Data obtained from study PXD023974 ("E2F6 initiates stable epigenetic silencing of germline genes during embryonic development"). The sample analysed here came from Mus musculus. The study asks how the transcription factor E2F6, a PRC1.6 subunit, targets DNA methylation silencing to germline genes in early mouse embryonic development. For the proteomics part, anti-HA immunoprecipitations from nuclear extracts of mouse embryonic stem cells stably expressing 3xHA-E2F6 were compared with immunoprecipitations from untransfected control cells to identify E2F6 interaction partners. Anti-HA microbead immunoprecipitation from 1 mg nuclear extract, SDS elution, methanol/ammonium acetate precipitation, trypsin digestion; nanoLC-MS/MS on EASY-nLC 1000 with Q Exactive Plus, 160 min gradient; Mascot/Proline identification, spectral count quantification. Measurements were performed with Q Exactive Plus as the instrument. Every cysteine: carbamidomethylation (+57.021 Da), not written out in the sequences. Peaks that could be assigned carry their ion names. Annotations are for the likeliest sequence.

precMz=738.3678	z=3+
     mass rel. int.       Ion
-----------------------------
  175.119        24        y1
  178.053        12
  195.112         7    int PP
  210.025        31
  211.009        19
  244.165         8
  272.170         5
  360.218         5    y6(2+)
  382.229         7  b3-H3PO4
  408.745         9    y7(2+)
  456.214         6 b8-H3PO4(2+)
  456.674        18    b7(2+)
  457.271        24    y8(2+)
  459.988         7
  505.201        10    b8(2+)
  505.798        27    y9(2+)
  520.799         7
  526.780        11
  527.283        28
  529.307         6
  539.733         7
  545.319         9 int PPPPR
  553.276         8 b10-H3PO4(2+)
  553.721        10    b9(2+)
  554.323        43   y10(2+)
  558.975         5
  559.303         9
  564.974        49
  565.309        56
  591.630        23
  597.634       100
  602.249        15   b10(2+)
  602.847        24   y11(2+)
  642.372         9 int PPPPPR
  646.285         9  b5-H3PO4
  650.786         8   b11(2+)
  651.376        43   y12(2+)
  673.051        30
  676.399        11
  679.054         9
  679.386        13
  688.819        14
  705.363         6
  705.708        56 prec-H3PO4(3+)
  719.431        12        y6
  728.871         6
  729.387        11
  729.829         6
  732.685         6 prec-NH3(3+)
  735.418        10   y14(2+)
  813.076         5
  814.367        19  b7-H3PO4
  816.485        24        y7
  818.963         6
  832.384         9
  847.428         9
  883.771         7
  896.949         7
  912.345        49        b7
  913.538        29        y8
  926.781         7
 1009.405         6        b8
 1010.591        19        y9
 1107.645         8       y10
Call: RRS[+79.9663]PS[+79.9663]PAPPPPPPPPPPRR
Match confidence: firm, 99%
Mods: phosphorylation on S3 and phosphorylation on S5
Matched intensity: 51%
Bonds covered: 9 of 18